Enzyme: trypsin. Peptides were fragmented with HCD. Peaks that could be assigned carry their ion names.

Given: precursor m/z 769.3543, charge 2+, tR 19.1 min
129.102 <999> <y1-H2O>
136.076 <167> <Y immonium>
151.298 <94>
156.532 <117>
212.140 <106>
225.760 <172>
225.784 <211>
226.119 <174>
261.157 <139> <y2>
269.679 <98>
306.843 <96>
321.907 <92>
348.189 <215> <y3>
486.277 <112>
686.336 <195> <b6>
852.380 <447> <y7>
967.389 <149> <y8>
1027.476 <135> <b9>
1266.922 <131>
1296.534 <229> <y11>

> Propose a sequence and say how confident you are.
KLAEEDPDEYSNK
Assignment confidence: 0.99
Next best: none close

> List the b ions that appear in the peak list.
b6 and b9.

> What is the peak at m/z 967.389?
The signal at m/z 967.389 corresponds to y8, namely the last 8 residues (DPDEYSNK), charge 1+.

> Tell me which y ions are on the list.
y2, y3, y7, y8 and y11.